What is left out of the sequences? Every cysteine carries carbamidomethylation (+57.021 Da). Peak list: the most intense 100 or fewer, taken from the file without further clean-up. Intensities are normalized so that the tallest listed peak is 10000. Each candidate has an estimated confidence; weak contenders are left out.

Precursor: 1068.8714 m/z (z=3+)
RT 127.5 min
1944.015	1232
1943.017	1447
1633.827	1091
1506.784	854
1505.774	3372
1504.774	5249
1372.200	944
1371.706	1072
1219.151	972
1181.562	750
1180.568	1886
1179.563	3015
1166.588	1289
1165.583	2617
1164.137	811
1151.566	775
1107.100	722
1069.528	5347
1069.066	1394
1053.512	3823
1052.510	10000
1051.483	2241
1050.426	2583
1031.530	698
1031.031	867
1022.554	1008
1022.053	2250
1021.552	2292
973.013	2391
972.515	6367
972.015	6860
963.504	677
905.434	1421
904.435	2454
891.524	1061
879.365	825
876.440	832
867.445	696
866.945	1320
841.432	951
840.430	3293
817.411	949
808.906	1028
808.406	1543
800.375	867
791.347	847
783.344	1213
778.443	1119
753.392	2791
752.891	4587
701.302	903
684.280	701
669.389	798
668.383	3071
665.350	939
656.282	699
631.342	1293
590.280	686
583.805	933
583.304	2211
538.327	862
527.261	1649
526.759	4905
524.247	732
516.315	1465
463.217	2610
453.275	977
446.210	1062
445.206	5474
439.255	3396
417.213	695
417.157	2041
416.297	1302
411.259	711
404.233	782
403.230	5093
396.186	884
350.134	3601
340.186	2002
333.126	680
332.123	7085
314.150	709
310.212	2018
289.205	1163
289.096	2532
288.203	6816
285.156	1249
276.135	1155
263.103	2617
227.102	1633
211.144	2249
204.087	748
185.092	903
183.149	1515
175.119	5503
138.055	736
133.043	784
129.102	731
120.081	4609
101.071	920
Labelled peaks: 101.071 is Q immonium, 133.043 is C(cam) immonium, 175.119 is y1, 183.149 is int PI-28, 211.144 is int PI, 227.102 is int EP, 263.103 is b2, 285.156 is int NGI, 289.096 is int CQ, 310.212 is int IVP, 332.123 is b3-18, 333.126 is b3-18 iso1, 340.186 is int PEI, 350.134 is b3, 416.297 is y3, 417.157 is int CQQ, 439.255 is int PIVE, 445.206 is b4-18, 446.210 is b4-18 iso1, 463.217 is b4, 526.759 is y9^2+, 527.261 is y9^2+ iso1, 583.304 is y10^2+, 583.805 is y10^2+ iso1, 665.350 is int PIVEPE, 668.383 is y5, 669.389 is y5 iso1, 752.891 is y13^2+, 753.392 is y13^2+ iso1, 808.406 is y14-18^2+, 808.906 is y14-18^2+ iso1, 817.411 is y14^2+, 840.430 is y7, 841.432 is y7 iso1, 866.945 is y15^2+, 867.445 is y15^2+ iso1, 879.365 is b7, 972.015 is y17^2+, 972.515 is y17^2+ iso1, 973.013 is y17^2+ iso2, 1021.552 is y18^2+, 1022.053 is y18^2+ iso1, 1022.554 is y18^2+ iso2, 1050.426 is b9, 1052.510 is y9, 1053.512 is y9 iso1, 1165.583 is y10, 1166.588 is y10 iso1, 1371.706 is y24^2+, 1372.200 is y24^2+ iso1, 1504.774 is y13, 1505.774 is y13 iso1, 1506.784 is y13 iso2, 1633.827 is y14, 1943.017 is y17, 1944.015 is y17 iso1
Match: [Formyl]-YASICQQNGIVPIVEPEILPDGDHDLKR
Chance of being right: 90%
Molecular formula: C140H222N38O46S; Explained intensity: 69%; Backbone bonds with an ion: 16 of 27; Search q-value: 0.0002; Measured neutral mass: 3203.592 Da; Residues the ladder does not order: Y1-A2, C5-Q7, N8-G9, P12-I13, P16-I18, P20-D21, G22-D23, H24-D25, L26-K27

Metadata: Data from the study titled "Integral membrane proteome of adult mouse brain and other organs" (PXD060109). The analysed material came from Mus musculus. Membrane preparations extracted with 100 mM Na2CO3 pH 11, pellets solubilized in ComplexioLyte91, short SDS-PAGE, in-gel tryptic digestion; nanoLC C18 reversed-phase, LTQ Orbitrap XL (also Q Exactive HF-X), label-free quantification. The protein sample was treated with trypsin for digestion.